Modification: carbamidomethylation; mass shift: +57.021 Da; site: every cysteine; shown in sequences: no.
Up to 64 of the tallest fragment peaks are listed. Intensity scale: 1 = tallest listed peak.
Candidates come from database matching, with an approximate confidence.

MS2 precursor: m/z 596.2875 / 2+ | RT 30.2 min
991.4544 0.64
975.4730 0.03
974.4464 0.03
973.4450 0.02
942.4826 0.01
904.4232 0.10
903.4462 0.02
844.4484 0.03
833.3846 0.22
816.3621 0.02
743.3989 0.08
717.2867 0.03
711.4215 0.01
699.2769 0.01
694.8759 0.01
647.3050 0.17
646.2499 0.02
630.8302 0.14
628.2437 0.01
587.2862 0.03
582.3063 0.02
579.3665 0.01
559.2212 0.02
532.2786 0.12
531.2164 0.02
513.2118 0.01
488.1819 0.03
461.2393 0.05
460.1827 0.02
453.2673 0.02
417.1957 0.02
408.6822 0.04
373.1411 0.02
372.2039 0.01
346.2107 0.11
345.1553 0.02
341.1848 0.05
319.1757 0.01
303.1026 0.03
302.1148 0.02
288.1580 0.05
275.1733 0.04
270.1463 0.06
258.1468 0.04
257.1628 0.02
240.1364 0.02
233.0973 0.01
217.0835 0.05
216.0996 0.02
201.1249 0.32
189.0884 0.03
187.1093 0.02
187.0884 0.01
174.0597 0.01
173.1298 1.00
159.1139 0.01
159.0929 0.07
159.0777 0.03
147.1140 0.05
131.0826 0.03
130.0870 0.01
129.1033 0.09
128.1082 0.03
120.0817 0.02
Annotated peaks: y1 147.1140 | y2 275.1733 | y3 346.2107 | y4 461.2393 | y5 532.2786 | y6 647.3050 | y7 833.3846 | y7++ 417.1957 | y8 904.4232 | y9 991.4544 | b2 201.1249 | b3 288.1580 | y1-H2O 129.1033 | y1-NH3 130.0870 | y2-H2O 257.1628 | y2-NH3 258.1468 | y7-NH3 816.3621 | y7-NH3++ 408.6822 | y9-H2O 973.4450 | b3-H2O 270.1463 | b4-H2O 341.1848 | a2 173.1298 | p-H2O++ 587.2862 | SA-CO internal 131.0826 | SA internal 159.0777 | VS-CO internal 159.1139 | VS internal 187.1093 | WD internal 302.1148 | DADA internal 373.1411 | SAWD internal 460.1827 | WDAD internal 488.1819 | imm. W 159.0929 | y9-H2O M+1 974.4464
Call: TVSAWDADAQK, probability 99%
Modifications: none
Calculated monoisotopic mass: 1190.5568 Da
Intensity explained: 82%
Source protein: Protocadherin alpha-12 (PCDHA12, Q9UN75)
Measured neutral mass: 1190.560 Da
Stretches of unproven order: T1-V2

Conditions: In terms of species, the sample is from Homo sapiens. Fragmentation = HCD.